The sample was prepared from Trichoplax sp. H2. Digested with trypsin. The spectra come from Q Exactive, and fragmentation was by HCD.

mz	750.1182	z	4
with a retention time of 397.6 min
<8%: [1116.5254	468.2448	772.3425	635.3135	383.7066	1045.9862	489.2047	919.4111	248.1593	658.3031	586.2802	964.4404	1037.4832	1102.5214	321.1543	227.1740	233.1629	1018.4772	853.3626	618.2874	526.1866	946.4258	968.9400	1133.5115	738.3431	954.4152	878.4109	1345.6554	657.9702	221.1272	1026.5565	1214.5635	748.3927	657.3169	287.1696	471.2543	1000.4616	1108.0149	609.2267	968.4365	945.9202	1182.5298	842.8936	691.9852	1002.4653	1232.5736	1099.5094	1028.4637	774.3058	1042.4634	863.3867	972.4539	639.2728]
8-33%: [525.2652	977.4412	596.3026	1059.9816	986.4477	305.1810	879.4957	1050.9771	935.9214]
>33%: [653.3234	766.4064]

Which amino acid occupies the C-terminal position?
K, lysine.

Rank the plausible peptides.
LDKNDADFVDVIHSDADTFLLGAGYGTK
Estimated probability: 0.99
Close rivals: none found

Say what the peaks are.
248.1593 (y2) | 305.1810 (y3) | 468.2448 (y4) | 525.2652 (y5) | 596.3026 (y6) | 653.3234 (y7) | 766.4064 (y8) | 383.7066 (y8(2+)) | 879.4957 (y9) | 1026.5565 (y10) | 471.2543 (b4) | 586.2802 (b5) | 657.3169 (b6) | 772.3425 (b7) | 919.4111 (b8) | 1018.4772 (b9) | 1133.5115 (b10) | 1232.5736 (b11) | 1345.6554 (b12) | 842.8936 (b15(2+)) | 878.4109 (b16(2+)) | 935.9214 (b17(2+)) | 986.4477 (b18(2+)) | 657.9702 (b18(3+)) | 1059.9816 (b19(2+)) | 1116.5254 (b20(2+)) | 287.1696 (y3-H2O) | 635.3135 (y7-H2O) | 748.3927 (y8-H2O) | 1000.4616 (b9-H2O) | 1214.5635 (b11-H2O) | 977.4412 (b18-H2O(2+)) | 1050.9771 (b19-H2O(2+)) | 1108.0149 (b20-NH3(2+)) | 227.1740 (internal LL) | 658.3031 (b18(3+) 13C)

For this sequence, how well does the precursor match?
Error +1.1 ppm vs. calculated m/z 750.1174.

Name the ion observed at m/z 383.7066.
m/z 383.7066 is assigned as y8(2+), that is, the last 8 residues (LGAGYGTK), charge 2+.